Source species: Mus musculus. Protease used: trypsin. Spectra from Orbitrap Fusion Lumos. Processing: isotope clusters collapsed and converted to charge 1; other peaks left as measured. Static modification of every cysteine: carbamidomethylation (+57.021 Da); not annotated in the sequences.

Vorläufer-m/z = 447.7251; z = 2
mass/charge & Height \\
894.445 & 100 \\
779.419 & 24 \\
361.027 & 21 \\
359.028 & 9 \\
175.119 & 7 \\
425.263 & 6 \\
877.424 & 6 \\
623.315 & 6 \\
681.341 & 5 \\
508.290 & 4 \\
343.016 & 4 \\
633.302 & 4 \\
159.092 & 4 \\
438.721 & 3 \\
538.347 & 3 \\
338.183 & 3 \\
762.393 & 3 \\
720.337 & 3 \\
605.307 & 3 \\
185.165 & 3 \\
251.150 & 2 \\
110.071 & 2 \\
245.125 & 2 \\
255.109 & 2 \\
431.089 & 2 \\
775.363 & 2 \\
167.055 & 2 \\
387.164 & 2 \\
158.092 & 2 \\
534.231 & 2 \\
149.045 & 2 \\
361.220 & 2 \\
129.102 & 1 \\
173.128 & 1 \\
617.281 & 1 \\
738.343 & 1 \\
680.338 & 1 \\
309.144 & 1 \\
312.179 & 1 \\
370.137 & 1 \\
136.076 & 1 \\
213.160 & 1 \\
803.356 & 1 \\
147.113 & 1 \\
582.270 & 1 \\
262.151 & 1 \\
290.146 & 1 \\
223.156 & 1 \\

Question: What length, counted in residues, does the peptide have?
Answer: The peptide is 7 residues long.

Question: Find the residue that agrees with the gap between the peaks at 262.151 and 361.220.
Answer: Gap: 99.069 | Match: valine (V) | Residue mass: 99.068

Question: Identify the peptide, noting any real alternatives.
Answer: DRDFVSR (99%)

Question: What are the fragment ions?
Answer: 158.092: y1-17, 175.119: y1, 245.125: y2-17, 255.109: b2-17, 262.151: y2, 361.220: y3, 370.137: b3-17, 387.164: b3, 438.721: precursor-18^2+, 508.290: y4, 534.231: b4, 605.307: y5-18, 623.315: y5, 633.302: b5, 720.337: b6, 762.393: y6-17, 779.419: y6, 894.445: precursor

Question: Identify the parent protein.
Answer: Tight junction protein 2 (Tjp2, Q9Z0U1), residues 200 to 206.